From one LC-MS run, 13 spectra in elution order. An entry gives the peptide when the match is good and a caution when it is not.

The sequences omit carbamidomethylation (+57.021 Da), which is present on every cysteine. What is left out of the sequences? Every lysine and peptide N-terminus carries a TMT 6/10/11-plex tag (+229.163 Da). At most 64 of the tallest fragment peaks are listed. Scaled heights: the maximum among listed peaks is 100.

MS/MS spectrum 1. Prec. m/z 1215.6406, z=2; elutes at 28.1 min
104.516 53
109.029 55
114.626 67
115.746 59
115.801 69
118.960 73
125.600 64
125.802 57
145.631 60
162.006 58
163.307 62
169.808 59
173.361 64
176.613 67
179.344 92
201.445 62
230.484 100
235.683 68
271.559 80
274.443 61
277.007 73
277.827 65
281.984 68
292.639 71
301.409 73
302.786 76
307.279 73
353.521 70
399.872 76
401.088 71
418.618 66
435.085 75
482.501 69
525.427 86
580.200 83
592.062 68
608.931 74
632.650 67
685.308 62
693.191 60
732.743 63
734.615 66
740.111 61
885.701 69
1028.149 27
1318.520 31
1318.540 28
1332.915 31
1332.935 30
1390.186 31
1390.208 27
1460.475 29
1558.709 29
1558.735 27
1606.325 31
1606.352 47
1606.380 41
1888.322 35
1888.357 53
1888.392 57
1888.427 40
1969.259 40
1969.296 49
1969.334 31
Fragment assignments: no assignments
Assignment: none found

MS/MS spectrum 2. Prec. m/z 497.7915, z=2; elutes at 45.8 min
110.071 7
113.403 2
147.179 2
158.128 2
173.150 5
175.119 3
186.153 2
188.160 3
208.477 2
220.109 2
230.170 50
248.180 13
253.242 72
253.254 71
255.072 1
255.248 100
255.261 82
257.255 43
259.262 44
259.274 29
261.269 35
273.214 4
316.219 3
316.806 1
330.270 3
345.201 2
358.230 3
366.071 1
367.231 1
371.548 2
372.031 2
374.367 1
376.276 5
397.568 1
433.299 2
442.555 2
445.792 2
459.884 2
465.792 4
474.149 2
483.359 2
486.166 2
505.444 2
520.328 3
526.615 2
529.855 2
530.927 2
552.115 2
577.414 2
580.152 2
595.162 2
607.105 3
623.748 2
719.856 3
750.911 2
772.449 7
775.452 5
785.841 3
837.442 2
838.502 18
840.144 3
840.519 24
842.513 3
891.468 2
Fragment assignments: no assignments
Assignment: no confident match

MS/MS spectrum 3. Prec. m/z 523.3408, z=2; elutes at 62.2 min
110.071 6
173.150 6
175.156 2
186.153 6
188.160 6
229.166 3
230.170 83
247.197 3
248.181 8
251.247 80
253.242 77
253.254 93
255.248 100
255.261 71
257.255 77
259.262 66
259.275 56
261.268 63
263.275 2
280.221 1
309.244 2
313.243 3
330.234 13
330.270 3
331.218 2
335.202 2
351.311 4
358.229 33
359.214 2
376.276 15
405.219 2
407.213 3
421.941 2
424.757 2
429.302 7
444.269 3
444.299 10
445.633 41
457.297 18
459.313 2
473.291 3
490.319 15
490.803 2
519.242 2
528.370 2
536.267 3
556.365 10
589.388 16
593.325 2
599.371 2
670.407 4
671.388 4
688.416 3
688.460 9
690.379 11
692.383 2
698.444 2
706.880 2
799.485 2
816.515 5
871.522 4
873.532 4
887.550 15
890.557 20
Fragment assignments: no assignments
Assignment: no reliable match

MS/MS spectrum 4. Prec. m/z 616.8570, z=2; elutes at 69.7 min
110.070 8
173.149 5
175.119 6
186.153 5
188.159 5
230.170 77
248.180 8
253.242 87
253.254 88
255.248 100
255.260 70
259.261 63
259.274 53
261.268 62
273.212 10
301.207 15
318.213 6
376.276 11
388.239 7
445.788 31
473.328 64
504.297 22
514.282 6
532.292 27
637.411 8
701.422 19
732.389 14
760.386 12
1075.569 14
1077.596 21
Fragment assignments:
230.170	whole tag
473.328	y2+
532.292	b4+
504.297	a4+
701.422	y4+
301.207	b1+
732.389	a6+
760.386	b6+
376.276	y1+
273.212	a1+
388.239	b2+
514.282	b4-H2O+
Assignment: ASGSPMPK
Confidence: 85%
Not ruled out: anything else (prob. 15%)
Modified residues: only the fixed ones
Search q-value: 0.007
Order not fixed by the main ion series: G3-S4, P5-M6

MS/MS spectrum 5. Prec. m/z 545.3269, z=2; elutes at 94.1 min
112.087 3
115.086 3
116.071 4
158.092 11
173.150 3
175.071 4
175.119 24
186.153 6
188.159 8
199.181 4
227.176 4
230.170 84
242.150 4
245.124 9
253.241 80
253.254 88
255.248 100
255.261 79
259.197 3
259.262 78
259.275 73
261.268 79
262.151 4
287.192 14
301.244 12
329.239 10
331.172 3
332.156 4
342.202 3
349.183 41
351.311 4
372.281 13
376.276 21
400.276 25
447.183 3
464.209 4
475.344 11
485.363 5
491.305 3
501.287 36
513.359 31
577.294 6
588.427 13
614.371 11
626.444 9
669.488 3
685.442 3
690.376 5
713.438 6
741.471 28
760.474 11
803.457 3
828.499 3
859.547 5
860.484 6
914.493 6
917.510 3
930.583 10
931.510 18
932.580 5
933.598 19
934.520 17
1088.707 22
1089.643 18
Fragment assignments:
230.170	whole tag
349.183	y3+
513.359	b3+
741.471	b5+
400.276	b2+
175.119	y1+
1089.643	p+
287.192	b1+
372.281	a2+
158.092	y1-NH3+
626.444	b4+
245.124	y2-NH3+
577.294	y5+
690.376	y6+
485.363	a3+
332.156	y3-NH3+
262.151	y2+
464.209	y4+
112.087	imm. R-NH3
331.172	y3-H2O+
259.197	a1+
803.457	y7+
447.183	y4-NH3+
342.202	internal-LLD
828.499	b6+
Assignment: GILLDSSR
Confidence: 95%
Modified residues: only the fixed ones
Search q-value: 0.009
Order not fixed by the main ion series: none

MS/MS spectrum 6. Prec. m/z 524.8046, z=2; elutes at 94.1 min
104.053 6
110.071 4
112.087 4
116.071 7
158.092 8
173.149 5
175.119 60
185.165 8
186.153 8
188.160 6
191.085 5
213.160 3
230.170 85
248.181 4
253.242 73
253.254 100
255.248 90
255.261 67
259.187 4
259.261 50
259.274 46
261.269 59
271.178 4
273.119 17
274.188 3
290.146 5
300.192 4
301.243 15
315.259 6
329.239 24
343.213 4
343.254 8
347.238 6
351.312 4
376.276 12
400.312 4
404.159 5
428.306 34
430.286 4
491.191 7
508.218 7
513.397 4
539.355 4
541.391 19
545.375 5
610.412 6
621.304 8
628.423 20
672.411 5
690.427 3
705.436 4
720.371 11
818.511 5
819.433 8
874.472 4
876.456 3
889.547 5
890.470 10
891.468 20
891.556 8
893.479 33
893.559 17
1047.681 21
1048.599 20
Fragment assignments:
230.170	whole tag
175.119	y1+
428.306	b2+
329.239	b1+
1048.599	p+
628.423	b4+
541.391	b3+
273.119	y2-NH3+
301.243	a1+
720.371	y6+
158.092	y1-NH3+
621.304	y5+
508.218	y4+
491.191	y4-NH3+
104.053	imm. M
610.412	b4-H2O+
404.159	y3-NH3+
290.146	y2+
112.087	imm. R-NH3
400.312	a2+
300.192	internal-VIS
513.397	a3+
Assignment: VVISMDR
Confidence: 90%
Modified residues: only the fixed ones
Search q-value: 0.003
Order not fixed by the main ion series: none

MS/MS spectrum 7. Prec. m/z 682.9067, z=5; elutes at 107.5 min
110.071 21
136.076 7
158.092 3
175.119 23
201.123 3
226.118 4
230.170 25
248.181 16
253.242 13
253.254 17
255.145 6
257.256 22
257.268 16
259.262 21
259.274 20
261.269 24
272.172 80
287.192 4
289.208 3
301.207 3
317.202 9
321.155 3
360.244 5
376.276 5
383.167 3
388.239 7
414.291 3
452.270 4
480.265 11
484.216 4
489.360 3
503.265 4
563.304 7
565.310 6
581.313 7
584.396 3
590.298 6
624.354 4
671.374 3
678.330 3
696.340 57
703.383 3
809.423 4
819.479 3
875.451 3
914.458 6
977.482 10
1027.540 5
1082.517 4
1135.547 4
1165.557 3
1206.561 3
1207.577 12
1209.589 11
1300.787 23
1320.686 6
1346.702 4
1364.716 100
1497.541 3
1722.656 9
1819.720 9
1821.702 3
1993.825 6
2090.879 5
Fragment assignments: no assignments
Assignment: not identified
Several fragments fit a peptide of similar m/z: GTPWEGGLYR (2+), giving y1+ 175.119, b2+ 388.239, y5+ 565.310, b4+ 671.374, b7+ 914.458, y8+ 977.482, b8+ 1027.540

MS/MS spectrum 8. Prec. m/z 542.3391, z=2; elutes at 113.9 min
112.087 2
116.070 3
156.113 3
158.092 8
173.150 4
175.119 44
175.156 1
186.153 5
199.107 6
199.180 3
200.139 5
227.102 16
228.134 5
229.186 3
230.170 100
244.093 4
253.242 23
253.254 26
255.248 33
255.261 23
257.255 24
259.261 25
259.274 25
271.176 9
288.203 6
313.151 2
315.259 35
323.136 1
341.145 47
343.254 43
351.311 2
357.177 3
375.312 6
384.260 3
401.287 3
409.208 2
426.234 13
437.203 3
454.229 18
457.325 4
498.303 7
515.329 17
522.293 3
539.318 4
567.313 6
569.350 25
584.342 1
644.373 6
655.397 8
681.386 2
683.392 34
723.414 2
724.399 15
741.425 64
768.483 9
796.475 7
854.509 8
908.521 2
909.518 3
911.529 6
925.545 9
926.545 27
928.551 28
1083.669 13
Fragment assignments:
230.170	whole tag
741.425	y6+
341.145	internal-PEN
175.119	y1+
343.254	b1+
315.259	a1+
683.392	b4+
569.350	b3+
454.229	internal-PENL
515.329	y4+
724.399	y6-NH3+
1083.669	p+
271.176	y2-NH3+
768.483	a5+
158.092	y1-NH3+
655.397	a4+
498.303	y4-NH3+
796.475	b5+
644.373	y5+
288.203	y2+
567.313	internal-PENLL
357.177	internal-ENL
401.287	y3+
384.260	y3-NH3+
112.087	imm. R-NH3
723.414	y6-H2O+
323.136	internal-PEN-H2O
Assignment: IPENLLR
Confidence: 98%
Modified residues: only the fixed ones
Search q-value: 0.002
Order not fixed by the main ion series: none

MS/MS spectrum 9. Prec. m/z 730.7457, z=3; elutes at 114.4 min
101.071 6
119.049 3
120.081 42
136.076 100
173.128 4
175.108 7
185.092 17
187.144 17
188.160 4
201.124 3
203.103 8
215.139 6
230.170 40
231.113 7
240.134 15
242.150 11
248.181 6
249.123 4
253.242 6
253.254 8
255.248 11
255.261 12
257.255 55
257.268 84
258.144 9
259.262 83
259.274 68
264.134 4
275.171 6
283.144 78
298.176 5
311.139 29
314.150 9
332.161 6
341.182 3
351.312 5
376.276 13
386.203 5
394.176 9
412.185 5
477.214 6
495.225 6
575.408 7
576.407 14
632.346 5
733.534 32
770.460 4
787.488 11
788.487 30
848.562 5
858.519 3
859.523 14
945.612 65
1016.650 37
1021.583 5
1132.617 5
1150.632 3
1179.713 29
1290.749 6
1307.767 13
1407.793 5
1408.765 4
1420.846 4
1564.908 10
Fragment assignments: no assignments
Assignment: unassigned

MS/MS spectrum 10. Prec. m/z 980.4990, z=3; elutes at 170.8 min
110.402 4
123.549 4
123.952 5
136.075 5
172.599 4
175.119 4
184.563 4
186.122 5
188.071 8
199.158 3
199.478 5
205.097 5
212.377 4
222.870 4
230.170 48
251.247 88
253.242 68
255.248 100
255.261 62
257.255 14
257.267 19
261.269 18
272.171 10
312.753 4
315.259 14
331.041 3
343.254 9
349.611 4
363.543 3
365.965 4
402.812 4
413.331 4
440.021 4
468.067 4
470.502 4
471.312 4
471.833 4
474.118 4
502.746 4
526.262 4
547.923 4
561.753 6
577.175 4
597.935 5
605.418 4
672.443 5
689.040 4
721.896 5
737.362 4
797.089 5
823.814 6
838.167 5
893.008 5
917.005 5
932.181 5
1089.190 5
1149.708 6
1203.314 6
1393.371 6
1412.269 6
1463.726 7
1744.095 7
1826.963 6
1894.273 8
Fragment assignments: no assignments
Assignment: not identified

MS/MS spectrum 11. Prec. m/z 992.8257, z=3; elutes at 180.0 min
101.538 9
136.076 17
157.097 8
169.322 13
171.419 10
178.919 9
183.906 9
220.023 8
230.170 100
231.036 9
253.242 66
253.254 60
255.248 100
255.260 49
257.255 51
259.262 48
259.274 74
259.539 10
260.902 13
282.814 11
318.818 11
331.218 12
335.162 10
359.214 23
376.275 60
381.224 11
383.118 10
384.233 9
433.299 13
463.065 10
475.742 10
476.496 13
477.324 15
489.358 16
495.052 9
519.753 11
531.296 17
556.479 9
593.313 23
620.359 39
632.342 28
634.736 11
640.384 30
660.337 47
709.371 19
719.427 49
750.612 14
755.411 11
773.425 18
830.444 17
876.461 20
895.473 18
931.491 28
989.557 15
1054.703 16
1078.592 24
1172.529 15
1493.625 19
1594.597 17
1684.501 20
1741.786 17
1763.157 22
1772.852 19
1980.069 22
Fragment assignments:
230.170	whole tag
376.275	y1+
640.384	y3+
1078.592	b8+
593.313	b3+
876.461	b6-H2O+
136.076	imm. Y
989.557	b7-H2O+
477.324	y2+
331.218	b1+
755.411	y4+
Assignment: TFDLSTLAMTDNNYEYIDYTK
Confidence: 90%
Modified residues: only the fixed ones
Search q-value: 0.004
Order not fixed by the main ion series: F2-D3, L4-A8, M9-I17
Likely interfering peptide: EATEIGTPLIELLK (2+), giving y2+ 489.358, b3+ 531.296, b4+ 660.337, b5+ 773.425, b6+ 830.444, b7+ 931.491, y7+ 1054.703

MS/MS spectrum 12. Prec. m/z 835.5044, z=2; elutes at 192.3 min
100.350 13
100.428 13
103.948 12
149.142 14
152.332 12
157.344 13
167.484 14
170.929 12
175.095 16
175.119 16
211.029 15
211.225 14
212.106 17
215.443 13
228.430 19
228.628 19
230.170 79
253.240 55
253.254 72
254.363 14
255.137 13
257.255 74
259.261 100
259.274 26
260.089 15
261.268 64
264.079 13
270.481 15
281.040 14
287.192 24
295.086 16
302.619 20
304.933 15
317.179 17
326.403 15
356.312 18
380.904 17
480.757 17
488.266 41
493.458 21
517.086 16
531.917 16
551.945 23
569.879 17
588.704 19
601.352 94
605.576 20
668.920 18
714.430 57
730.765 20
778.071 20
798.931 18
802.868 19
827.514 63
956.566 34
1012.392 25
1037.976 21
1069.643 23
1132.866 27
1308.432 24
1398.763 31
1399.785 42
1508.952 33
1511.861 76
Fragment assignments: no assignments
Assignment: none found

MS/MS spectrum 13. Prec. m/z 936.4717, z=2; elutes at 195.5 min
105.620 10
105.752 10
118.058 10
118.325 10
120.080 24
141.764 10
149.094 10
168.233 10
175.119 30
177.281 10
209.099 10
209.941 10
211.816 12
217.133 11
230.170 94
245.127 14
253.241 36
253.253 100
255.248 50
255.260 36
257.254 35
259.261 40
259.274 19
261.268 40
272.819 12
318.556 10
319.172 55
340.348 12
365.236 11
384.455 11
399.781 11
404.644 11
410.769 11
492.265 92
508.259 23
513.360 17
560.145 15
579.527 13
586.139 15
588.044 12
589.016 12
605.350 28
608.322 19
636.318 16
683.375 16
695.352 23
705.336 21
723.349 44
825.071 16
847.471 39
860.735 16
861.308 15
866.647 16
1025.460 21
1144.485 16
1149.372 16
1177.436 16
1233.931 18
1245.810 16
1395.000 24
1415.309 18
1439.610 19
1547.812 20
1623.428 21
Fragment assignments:
230.170	whole tag
492.265	b2+
319.172	y3+
847.471	b5+
175.119	y1+
605.350	b3+
120.080	imm. F
1025.460	y9+
245.127	y2-NH3+
Assignment: FDLIEPFFEADGSR
Confidence: 60%
Not ruled out: anything else (prob. 40%)

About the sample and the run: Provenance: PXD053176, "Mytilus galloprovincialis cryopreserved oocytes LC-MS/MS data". The sample analysed here came from Mytilus galloprovincialis. Recorded for this sample: material: oocytes; multiplexed conditions: seawater control, DMSO 1.5 M, ethylene glycol 1.5 M, each cryoprotectant with flash freezing or monitored slow freezing; fraction: 5. Digestion of the proteins employed trypsin. Acquisition was done on LTQ Orbitrap Elite.